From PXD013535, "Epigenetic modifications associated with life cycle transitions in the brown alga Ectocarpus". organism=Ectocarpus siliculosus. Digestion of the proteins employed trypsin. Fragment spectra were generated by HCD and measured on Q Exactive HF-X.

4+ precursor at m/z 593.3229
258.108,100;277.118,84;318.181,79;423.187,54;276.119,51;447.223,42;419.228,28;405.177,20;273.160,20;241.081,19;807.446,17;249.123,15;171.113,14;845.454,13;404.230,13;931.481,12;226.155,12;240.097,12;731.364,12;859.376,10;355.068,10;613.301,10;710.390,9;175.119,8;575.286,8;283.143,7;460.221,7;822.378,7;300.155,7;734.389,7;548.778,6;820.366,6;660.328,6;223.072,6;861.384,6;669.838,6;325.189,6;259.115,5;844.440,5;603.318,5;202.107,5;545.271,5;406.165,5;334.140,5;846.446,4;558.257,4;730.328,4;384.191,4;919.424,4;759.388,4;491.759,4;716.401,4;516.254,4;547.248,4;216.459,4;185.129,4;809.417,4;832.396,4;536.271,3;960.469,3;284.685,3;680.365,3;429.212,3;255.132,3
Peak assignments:
- y1, 175.119
- y8++, 404.230
- b8++, 491.759
- b9++, 548.778
- b5, 603.318
- b10++, 613.301
- b11++, 669.838
- y7, 710.390
- b6, 716.401
- y8, 807.446
- b7, 845.454
First choice: ARDLFLEHNELPKPGGPNPLR
Estimated probability: 90%
Alternative assignments: -
Mods: none; Formula: C106H168N32O30; Cleavages seen: 10 of 20; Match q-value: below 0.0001; Source protein: FAD linked oxidase domain-containing protein (Esi_0523_0007, D7G3R7); Protein positions: 270-290; Neutral mass: 2369.262 Da
Further peaks fit a co-eluting peptide: AAISIALNEER (2+), giving y4 547.248, y5 660.328, y6 731.364, y8 931.481